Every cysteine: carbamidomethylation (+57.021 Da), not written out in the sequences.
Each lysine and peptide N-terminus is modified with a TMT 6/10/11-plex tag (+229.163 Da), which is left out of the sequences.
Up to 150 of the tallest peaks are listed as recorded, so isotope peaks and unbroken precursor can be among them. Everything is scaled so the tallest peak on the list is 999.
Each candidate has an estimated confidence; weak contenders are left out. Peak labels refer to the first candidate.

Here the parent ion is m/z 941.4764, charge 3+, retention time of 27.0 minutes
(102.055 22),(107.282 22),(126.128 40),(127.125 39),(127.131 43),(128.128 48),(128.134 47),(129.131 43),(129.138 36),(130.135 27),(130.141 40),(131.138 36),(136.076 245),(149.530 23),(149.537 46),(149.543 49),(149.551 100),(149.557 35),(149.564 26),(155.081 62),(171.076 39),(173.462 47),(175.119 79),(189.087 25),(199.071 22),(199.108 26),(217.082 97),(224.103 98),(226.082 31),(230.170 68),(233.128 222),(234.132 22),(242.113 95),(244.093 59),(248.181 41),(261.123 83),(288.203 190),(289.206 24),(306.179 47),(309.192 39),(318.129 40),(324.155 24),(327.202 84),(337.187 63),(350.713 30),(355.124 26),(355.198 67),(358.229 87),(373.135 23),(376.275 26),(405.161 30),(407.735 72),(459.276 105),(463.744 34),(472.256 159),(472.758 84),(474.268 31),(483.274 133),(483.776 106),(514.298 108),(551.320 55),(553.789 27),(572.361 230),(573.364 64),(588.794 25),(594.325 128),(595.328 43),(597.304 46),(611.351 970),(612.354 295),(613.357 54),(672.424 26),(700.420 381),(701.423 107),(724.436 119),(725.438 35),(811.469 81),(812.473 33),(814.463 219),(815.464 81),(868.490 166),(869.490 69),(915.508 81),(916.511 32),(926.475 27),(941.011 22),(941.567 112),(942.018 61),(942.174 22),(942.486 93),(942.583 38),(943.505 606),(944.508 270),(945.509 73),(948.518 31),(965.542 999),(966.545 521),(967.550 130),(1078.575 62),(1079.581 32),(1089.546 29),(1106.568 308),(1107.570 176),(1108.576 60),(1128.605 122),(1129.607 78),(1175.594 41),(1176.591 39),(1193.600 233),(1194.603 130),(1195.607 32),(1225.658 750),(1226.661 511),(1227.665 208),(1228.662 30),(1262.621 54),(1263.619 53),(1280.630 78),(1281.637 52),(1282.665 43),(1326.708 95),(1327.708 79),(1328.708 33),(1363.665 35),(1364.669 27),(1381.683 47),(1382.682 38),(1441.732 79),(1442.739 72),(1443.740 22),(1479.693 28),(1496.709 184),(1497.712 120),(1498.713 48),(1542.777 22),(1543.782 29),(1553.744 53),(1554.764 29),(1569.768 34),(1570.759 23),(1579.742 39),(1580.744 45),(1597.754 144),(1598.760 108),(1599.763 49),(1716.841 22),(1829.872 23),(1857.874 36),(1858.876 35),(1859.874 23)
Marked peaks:
175.119,y1 +R
288.203,y2 +L
514.298,y4 +PE
611.351,y5 +P
306.179,y5²⁺
724.436,y6 +L
811.469,y7 +S
868.490,y8 +G
965.542,y9 +P
483.274,y9²⁺
1128.605,y10 +Y
1225.658,y11 +P
1326.708,y12 +T
1441.732,y13 +D
1542.777,y14 +T
1716.841,y16 +SS
358.229,b1 +Q
459.276,b2 +T
572.361,b3 +L
700.420,b4 +Q
814.463,b5 +N
943.505,b6 +E
1106.568,b7 +Y
1193.600,b8 +S
1280.630,b9 +S
1381.683,b10 +T
1496.709,b11 +D
1597.754,b12 +T
1857.874,b14 +PY
594.325,y5-NH3
948.518,y9-NH3
474.268,y9-H2O²⁺
926.475,b6-NH3
1089.546,b7-NH3
1175.594,b8-H2O
1262.621,b9-H2O
1363.665,b10-H2O
1479.693,b11-NH3
1579.742,b12-H2O
672.424,a4
915.508,a6
1078.575,a7
1569.768,a12
1829.872,a14
155.081,internal-PG
171.076,internal-ST-H2O
189.087,internal-ST
199.071,internal-TD-H2O
199.108,internal-TP
217.082,internal-TD
224.103,internal-PGS-H2O
226.082,internal-NE-H2O
233.128,internal-PY-CO
242.113,internal-PGS
244.093,internal-NE
261.123,internal-PY
318.129,internal-TDT
324.155,internal-PPE
355.198,internal-PGSL
405.161,internal-STDT
102.055,imm(E)
136.076,imm(Y)
230.170,cleaved tag
126.128,reporter ion
127.125,reporter ion
127.131,reporter ion
128.128,reporter ion
128.134,reporter ion
129.131,reporter ion
129.138,reporter ion
130.135,reporter ion
130.141,reporter ion
131.138,reporter ion
234.132,internal-PY-CO iso1
289.206,y2 iso1
483.776,y9²⁺ iso1
573.364,b3 iso1
595.328,y5-NH3 iso1
612.354,y5 iso1
613.357,y5 iso2
701.423,b4 iso1
725.438,y6 iso1
812.473,y7 iso1
815.464,b5 iso1
869.490,y8 iso1
916.511,a6 iso1
944.508,b6 iso1
945.509,b6 iso2
966.545,y9 iso1
967.550,y9 iso2
1079.581,a7 iso1
1107.570,b7 iso1
1108.576,b7 iso2
1129.607,y10 iso1
1176.591,b8-H2O iso1
1194.603,b8 iso1
1195.607,b8 iso2
1226.661,y11 iso1
1227.665,y11 iso2
1228.662,y11 iso3
1263.619,b9-H2O iso1
1281.637,b9 iso1
1327.708,y12 iso1
1328.708,y12 iso2
1364.669,b10-H2O iso1
1382.682,b10 iso1
1442.739,y13 iso1
1443.740,y13 iso2
1497.712,b11 iso1
1498.713,b11 iso2
1543.782,y14 iso1
1570.759,a12 iso1
1580.744,b12-H2O iso1
1598.760,b12 iso1
1599.763,b12 iso2
1858.876,b14 iso1
1859.874,b14 iso2
Assignment: QTLQNEYSSTDTPYPGSLPPELR
Est. probability: 0.99
Also possible: none in contention
Modifications: only the fixed ones
Calculated monoisotopic mass: 2821.3973 Da
Precursor mass error: +3.6 ppm
Backbone bonds with an ion: 21 of 22
Precursor neutral mass: 2821.407 Da

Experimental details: Taxonomy: Homo sapiens. Sample conditions: material: sperm from semen; clinical group: normal. enzyme=trypsin. Setup: Orbitrap Fusion, HCD.